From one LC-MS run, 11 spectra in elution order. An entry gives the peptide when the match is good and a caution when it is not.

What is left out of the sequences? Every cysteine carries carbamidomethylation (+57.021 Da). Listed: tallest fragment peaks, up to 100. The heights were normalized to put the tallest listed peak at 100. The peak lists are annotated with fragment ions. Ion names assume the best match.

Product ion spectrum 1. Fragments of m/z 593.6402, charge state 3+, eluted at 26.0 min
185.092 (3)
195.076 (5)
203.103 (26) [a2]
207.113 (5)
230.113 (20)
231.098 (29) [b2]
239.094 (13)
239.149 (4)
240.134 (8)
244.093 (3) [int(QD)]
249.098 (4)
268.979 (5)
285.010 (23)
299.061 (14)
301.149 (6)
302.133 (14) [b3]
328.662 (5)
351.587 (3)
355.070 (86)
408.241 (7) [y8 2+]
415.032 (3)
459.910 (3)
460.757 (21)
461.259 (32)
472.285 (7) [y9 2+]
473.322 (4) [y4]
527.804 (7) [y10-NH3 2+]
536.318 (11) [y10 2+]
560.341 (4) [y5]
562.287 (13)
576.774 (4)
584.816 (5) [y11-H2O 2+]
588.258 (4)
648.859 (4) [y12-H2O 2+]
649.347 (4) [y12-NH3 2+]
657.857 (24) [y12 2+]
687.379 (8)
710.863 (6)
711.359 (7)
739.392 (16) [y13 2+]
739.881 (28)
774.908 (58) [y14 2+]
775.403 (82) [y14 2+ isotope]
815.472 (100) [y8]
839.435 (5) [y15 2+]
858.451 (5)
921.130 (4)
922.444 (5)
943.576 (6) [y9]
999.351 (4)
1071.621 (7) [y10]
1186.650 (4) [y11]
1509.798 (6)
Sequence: TQ(deam)AYQDQKPGTSGLRK
Certainty: 0.95
Alternative assignments: none found
Formula: C75H123N23O27
Theoretical neutral mass: 1777.8959 Da
Precursor mass error: +1.6 ppm
Explained intensity: 55%
Measured neutral mass: 1777.899 Da

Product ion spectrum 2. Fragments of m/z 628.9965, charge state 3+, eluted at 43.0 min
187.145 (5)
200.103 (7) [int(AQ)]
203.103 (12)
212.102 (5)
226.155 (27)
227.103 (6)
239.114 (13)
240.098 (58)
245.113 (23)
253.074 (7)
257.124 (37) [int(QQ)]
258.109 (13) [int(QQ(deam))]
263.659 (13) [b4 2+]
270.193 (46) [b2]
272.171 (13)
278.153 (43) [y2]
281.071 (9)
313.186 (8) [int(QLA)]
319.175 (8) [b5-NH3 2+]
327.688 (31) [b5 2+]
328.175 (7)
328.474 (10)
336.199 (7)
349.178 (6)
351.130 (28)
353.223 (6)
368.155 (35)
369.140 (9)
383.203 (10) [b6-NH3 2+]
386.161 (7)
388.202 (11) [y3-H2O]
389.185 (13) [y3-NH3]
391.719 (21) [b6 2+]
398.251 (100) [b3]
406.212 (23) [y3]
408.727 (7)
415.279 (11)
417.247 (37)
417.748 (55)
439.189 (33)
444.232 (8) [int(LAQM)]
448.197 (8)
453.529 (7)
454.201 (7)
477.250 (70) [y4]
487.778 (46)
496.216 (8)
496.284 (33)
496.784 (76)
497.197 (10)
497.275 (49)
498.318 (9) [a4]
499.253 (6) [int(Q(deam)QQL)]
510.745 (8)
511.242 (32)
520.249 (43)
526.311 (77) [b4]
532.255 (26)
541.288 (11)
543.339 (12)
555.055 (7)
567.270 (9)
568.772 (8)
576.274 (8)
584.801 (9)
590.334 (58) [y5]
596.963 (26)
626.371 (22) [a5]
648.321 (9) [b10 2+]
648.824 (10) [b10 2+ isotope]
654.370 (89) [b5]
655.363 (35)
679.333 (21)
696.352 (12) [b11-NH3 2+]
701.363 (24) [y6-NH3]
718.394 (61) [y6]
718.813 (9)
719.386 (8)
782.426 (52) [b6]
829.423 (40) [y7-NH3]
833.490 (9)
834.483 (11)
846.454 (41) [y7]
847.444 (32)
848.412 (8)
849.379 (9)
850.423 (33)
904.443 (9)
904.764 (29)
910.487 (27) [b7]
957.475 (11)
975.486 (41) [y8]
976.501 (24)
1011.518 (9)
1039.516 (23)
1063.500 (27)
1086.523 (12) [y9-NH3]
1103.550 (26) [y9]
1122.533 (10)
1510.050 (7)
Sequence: RLQQQQQQ(deam)QQLAQMK
Certainty: 0.98
Alternative assignments: none found
Formula: C77H133N27O26S
Theoretical neutral mass: 1883.9636 Da
Precursor mass error: +2.2 ppm
Explained intensity: 47%
Measured neutral mass: 1883.968 Da

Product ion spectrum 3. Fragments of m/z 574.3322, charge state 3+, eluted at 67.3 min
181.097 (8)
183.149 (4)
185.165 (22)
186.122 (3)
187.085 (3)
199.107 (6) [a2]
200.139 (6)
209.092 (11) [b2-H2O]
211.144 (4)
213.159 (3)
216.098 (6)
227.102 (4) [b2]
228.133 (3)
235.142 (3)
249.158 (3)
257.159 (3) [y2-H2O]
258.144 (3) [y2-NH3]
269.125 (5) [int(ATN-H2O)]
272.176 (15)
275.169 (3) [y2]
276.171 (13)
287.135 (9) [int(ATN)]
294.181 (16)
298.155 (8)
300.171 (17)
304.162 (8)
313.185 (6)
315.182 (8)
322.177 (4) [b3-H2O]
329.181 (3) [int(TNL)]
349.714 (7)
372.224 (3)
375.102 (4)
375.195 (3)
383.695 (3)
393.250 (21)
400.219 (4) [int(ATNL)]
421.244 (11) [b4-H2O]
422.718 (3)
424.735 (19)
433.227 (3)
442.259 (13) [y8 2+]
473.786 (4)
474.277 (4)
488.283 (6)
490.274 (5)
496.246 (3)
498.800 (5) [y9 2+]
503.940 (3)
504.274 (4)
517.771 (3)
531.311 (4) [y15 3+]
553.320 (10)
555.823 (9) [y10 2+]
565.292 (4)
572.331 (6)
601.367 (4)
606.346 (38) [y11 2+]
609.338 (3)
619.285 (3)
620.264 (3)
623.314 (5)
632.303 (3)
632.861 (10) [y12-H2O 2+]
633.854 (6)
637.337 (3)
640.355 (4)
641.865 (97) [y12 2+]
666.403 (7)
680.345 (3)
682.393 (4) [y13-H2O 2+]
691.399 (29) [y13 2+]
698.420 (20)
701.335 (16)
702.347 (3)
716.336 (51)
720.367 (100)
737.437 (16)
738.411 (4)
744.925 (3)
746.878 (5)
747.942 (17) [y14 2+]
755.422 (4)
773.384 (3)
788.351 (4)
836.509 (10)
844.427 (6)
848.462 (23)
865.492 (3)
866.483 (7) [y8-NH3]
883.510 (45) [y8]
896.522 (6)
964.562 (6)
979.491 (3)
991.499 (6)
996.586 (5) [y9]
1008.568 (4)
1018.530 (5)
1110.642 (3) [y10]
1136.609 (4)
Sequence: EPLVATNLPGRGQLQK
Certainty: 0.99
Alternative assignments: none found
Formula: C75H129N23O23
Theoretical neutral mass: 1719.9632 Da
Precursor mass error: +6.7 ppm
Explained intensity: 36%
Measured neutral mass: 1719.975 Da

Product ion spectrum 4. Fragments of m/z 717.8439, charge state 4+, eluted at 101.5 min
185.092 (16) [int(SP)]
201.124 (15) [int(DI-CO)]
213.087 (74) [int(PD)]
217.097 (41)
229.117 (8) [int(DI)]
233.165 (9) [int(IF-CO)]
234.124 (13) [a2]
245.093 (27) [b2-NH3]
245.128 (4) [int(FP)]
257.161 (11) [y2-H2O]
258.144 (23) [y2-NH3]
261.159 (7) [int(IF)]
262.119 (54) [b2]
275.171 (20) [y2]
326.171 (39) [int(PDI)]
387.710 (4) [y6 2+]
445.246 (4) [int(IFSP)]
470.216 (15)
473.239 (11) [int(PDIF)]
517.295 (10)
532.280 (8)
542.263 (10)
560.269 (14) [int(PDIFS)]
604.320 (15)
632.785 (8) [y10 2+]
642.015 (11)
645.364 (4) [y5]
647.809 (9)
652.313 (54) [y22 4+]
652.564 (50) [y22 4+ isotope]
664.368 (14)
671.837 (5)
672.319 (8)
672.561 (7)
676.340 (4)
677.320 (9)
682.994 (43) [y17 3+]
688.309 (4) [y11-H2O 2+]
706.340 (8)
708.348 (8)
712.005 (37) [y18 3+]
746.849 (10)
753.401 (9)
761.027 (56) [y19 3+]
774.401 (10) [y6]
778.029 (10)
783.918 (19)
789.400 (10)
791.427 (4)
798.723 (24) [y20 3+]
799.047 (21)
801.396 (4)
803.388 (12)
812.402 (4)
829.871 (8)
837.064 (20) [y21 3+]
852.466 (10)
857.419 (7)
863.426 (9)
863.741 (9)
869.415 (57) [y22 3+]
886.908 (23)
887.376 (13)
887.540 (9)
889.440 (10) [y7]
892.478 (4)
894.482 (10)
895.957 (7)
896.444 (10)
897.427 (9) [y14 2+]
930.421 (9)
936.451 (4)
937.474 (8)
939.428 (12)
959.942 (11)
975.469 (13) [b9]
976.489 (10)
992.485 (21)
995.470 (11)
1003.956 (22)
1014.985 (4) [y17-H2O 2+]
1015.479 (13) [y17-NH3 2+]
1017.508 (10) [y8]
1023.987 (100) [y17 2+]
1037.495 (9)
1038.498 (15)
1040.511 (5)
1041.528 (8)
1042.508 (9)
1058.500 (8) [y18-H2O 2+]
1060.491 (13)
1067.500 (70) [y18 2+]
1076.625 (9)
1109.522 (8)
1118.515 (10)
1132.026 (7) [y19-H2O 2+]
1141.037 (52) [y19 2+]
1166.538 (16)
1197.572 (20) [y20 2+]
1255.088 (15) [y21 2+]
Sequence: FNPDIFSPGVRFPESCQDEVRDQK via the M+1 peak
Certainty: 0.90
Alternative assignments: none found
Formula: C125H187N35O41S
Theoretical neutral mass: 2866.3344 Da
Explained intensity: 63%
Measured neutral mass: 2867.346 Da (M+1 peak)

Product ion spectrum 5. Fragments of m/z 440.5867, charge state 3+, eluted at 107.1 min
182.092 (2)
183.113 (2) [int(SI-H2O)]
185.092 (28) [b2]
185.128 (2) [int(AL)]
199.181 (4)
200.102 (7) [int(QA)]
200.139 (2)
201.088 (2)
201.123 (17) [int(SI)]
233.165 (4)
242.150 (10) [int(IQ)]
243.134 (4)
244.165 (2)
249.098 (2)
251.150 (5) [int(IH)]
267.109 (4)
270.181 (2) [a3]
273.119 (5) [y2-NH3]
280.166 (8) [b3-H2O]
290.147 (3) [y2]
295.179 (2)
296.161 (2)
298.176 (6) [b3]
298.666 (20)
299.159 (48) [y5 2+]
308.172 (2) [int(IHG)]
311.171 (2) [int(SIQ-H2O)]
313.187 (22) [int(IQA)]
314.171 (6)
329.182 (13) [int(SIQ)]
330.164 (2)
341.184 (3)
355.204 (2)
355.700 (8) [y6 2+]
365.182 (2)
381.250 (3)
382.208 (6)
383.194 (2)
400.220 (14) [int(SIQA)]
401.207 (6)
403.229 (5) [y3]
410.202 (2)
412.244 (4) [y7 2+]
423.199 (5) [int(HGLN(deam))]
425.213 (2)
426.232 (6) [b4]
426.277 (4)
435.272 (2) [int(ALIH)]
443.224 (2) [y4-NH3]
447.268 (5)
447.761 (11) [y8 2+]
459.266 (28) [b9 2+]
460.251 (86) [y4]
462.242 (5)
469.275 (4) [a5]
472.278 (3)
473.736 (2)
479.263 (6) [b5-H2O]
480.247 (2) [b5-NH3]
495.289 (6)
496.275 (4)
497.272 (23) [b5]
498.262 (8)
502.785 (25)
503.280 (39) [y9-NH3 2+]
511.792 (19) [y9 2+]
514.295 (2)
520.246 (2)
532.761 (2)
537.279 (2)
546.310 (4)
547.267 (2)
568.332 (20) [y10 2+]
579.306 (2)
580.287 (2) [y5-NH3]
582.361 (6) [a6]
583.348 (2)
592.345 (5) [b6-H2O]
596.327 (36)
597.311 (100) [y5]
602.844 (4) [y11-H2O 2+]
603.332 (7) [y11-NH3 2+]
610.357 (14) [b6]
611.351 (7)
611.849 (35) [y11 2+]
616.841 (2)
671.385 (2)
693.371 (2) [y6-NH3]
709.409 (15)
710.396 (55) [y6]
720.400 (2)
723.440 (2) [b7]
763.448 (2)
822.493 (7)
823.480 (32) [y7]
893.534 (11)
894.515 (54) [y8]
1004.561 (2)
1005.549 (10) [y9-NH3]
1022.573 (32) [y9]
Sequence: PSIQALIHGLN(deam)R
Certainty: 0.99
Alternative assignments: none found
Formula: C58H98N18O17
Theoretical neutral mass: 1318.7357 Da
Precursor mass error: +1.9 ppm
Explained intensity: 77%
Measured neutral mass: 1318.738 Da

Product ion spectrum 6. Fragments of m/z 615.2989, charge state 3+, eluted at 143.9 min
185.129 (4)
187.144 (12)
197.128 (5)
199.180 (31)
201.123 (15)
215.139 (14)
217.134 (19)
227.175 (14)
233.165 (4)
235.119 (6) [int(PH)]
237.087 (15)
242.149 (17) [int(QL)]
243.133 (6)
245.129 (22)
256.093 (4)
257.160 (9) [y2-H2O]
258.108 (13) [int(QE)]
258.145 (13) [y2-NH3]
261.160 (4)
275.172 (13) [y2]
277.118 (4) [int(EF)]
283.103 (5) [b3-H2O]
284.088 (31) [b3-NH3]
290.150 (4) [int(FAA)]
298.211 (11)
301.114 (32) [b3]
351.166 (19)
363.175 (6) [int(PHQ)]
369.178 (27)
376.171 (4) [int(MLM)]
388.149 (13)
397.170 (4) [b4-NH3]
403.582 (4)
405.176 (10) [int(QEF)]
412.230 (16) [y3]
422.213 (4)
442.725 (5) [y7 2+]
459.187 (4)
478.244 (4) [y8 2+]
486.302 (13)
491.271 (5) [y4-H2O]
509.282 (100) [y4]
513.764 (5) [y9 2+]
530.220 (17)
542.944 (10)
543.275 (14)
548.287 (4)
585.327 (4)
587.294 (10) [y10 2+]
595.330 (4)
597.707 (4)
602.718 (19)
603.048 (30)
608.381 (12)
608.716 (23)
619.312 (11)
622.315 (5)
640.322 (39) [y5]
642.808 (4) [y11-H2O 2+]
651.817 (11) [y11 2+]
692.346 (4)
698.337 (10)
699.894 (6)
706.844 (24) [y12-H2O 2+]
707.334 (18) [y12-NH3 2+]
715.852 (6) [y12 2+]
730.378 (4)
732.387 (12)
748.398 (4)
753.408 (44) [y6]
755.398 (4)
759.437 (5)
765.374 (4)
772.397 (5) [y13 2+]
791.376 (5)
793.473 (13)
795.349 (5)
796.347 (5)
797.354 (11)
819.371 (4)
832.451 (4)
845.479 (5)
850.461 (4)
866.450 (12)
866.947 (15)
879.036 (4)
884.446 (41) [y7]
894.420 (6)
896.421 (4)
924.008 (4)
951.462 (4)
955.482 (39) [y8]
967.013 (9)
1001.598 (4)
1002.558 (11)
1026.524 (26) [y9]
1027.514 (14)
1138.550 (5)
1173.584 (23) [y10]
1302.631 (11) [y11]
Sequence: GN(deam)QLQEFAAMLMPHQK
Certainty: 0.80
Alternative assignments: GNQ(deam)LQEFAAMLMPHQK, 0.15
Too few site-determining ions to place the modification firmly.
Measured neutral mass: 1842.875 Da

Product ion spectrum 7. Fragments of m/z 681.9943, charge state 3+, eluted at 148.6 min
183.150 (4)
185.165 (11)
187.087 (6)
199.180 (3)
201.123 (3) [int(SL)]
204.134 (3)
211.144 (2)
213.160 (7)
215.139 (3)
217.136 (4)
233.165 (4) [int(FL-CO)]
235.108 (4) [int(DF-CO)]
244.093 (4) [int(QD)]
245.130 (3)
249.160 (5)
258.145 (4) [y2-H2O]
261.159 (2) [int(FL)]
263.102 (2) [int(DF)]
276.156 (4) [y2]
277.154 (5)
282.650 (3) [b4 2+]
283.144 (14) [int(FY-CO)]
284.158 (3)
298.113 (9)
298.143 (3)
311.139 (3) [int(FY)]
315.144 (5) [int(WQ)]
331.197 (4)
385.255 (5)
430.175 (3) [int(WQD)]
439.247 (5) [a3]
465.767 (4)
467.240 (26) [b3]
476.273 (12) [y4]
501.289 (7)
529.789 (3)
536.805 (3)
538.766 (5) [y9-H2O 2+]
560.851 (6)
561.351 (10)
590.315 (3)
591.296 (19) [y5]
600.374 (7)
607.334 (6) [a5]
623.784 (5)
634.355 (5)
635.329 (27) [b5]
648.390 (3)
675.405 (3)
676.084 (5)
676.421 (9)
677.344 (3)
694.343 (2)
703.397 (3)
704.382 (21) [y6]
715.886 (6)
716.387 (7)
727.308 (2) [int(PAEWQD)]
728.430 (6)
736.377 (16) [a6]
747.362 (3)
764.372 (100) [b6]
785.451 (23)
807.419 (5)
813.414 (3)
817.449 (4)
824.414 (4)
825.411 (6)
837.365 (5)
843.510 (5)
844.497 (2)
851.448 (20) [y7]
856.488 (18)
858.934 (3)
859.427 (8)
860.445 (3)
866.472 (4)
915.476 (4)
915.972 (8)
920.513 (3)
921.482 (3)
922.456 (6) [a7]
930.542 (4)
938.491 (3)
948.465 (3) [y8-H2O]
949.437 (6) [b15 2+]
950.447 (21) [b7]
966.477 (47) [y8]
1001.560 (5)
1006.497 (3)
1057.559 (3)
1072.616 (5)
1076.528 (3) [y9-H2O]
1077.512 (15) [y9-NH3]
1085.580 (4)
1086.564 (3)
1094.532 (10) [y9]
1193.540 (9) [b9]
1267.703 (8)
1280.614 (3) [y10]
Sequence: RFYPAEWQDFLDSLQ(deam)K
Certainty: 0.90
Alternative assignments: none found
Formula: C96H134N22O28
Theoretical neutral mass: 2042.9738 Da
Precursor mass error: -6.2 ppm
Explained intensity: 57%
Measured neutral mass: 2042.961 Da

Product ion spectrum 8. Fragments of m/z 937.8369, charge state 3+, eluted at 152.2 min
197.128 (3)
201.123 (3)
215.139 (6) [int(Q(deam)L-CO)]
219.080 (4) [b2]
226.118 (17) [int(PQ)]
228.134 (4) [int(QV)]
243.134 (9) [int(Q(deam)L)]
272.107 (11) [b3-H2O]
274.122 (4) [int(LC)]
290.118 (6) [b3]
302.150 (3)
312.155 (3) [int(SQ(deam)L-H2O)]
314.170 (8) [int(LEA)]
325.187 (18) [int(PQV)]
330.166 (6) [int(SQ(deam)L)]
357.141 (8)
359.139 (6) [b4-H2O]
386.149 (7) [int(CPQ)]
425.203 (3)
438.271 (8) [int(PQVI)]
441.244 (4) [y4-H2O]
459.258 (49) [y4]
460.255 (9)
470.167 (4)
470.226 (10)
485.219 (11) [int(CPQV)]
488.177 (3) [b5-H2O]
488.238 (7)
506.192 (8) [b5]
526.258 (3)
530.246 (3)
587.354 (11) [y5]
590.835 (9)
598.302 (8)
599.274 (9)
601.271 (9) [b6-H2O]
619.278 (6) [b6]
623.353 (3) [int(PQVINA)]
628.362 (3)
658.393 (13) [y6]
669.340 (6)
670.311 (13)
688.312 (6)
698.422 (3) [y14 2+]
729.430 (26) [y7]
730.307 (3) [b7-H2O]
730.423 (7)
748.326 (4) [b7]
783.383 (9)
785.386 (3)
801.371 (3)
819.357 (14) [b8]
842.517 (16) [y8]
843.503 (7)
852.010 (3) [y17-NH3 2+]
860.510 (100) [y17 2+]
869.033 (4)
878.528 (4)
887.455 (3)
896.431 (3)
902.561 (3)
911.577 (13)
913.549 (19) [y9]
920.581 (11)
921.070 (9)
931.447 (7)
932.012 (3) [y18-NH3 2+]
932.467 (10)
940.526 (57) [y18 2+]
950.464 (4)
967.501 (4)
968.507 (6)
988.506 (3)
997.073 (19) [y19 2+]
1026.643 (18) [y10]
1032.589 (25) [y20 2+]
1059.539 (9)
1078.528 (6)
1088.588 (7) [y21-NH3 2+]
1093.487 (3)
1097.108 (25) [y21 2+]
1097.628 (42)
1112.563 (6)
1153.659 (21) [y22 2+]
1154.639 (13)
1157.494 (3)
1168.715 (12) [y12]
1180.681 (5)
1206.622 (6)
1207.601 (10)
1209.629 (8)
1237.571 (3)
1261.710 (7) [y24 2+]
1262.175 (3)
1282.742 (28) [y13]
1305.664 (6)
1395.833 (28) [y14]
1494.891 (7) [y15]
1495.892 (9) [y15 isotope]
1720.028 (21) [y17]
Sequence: MSASQ(deam)LEALCPQVINAALALAAKPQSK
Certainty: 0.99
Alternative assignments: none found
Formula: C121H207N33O39S2
Theoretical neutral mass: 2810.4670 Da
Precursor mass error: +7.8 ppm
Explained intensity: 67%
Measured neutral mass: 2810.489 Da

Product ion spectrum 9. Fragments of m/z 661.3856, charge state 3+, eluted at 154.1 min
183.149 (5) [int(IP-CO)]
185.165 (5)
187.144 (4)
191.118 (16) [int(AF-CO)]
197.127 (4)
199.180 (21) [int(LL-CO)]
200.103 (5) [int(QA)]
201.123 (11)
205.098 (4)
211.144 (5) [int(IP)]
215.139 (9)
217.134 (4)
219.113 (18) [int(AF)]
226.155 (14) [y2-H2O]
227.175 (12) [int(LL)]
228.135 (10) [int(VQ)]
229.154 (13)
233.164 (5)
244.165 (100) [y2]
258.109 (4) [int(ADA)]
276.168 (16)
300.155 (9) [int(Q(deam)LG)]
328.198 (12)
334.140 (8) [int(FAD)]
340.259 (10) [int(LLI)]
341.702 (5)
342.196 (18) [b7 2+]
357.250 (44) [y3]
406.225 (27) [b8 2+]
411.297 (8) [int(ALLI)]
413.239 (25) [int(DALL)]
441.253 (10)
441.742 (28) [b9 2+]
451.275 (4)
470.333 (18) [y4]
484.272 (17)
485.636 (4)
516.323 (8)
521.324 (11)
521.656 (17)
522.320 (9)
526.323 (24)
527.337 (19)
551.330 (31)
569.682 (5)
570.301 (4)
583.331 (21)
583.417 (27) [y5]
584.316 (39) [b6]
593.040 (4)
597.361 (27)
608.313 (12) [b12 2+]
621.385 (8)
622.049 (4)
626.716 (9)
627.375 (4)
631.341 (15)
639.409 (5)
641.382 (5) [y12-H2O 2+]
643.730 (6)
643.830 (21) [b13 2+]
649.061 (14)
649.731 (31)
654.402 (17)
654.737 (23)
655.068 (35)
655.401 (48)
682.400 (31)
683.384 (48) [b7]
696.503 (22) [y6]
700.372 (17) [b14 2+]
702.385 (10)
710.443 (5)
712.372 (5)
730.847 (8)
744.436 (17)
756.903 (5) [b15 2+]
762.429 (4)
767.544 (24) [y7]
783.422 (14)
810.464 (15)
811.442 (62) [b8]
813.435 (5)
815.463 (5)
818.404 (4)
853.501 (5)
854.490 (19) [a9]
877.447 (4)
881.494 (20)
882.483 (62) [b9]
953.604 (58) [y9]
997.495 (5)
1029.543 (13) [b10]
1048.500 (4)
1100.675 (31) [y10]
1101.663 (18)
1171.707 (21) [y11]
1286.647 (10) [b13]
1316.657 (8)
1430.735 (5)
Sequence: GRAQ(deam)LGVQAFADALLIIPK
Certainty: 0.85
Alternative assignments: GRAQLGVQ(deam)AFADALLIIPK, 0.15
Too few site-determining ions to place the modification firmly.
Formula: C91H152N24O25
Theoretical neutral mass: 1981.1360 Da
Precursor mass error: -0.5 ppm
Explained intensity: 56%
Measured neutral mass: 1981.135 Da

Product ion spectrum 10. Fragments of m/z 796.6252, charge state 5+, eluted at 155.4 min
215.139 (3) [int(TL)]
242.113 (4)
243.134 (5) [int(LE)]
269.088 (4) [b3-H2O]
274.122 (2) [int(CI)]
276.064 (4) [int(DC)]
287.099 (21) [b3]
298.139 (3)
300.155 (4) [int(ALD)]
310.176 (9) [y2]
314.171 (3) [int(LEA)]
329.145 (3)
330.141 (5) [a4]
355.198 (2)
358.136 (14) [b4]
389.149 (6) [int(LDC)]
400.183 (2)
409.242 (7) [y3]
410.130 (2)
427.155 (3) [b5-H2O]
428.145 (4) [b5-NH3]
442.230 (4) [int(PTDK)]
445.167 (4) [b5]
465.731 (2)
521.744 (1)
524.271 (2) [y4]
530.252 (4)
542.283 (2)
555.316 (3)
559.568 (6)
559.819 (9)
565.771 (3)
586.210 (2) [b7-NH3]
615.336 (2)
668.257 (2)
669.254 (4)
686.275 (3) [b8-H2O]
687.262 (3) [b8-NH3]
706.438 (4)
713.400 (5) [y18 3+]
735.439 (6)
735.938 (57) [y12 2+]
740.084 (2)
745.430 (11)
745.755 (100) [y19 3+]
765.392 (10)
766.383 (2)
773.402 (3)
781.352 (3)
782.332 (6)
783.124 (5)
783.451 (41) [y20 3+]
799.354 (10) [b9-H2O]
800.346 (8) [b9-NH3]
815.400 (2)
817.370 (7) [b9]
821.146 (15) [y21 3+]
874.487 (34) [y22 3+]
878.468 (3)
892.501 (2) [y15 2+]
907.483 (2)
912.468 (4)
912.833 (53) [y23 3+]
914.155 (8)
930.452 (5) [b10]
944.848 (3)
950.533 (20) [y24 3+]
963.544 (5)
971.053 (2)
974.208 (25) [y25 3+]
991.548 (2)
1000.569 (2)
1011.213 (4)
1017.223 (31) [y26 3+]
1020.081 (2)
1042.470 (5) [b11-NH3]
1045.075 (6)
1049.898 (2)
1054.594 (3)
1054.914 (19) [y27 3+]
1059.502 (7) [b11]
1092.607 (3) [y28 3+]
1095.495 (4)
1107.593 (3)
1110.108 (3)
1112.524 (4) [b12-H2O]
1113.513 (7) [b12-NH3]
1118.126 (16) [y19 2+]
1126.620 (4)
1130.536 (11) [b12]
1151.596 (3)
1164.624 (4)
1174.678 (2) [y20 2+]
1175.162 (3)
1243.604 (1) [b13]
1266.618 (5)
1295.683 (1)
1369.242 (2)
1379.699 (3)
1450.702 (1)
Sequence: DGNASGTTLLEALDCILPPTRPTDKPLRLPLQ(deam)DVYK
Certainty: 0.99
Alternative assignments: none found
Formula: C175H288N46O57S
Theoretical neutral mass: 3978.0772 Da
Precursor mass error: +3.1 ppm
Explained intensity: 76%
Measured neutral mass: 3978.090 Da

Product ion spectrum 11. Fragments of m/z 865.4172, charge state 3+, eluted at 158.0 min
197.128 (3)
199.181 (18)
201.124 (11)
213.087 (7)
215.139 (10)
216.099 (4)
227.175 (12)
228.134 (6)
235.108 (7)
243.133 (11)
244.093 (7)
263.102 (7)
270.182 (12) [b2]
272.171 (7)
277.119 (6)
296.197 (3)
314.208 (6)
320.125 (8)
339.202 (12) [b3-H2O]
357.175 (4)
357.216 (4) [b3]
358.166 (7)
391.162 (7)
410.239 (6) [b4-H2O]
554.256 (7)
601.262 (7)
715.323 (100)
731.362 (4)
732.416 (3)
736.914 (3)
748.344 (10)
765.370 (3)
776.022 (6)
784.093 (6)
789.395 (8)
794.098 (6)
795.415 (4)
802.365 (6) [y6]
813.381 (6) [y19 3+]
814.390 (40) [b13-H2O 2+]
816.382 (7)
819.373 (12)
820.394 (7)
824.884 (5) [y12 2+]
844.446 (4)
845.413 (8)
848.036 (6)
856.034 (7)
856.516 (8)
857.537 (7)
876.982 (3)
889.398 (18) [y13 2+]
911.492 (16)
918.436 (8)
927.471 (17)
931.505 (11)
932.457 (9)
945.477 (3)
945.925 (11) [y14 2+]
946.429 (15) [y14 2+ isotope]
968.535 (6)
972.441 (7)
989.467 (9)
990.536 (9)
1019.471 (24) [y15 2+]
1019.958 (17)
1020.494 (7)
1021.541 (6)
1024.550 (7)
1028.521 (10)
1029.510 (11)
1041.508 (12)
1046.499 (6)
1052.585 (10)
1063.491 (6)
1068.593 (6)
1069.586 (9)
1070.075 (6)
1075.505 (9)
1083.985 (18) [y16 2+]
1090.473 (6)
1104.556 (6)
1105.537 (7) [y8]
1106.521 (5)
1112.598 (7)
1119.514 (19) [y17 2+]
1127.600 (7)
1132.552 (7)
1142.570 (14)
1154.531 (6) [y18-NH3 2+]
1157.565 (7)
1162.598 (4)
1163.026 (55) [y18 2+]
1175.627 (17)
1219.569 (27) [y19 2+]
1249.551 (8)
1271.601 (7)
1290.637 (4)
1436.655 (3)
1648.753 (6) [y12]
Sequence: (carb)-LLSAEFLEQHYDRFFSEYEK
Certainty: 0.99
Alternative assignments: none found
Formula: C120H168N28O37
Theoretical neutral mass: 2593.2125 Da
Precursor mass error: +6.6 ppm
Explained intensity: 30%
Measured neutral mass: 2593.230 Da

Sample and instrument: The sample material stems from Homo sapiens. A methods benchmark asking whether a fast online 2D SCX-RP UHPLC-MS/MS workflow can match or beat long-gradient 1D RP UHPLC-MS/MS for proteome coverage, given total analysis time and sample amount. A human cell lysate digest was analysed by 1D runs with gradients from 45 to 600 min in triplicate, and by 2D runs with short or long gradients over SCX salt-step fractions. Sample details: run type: fraction series; material: cell lysate tryptic digest; method: 2D SCX-RP UHPLC-MS/MS, long gradients; fraction: SCX 100 mM salt step. Proteins were cut into peptides with trypsin. Fragmentation | HCD.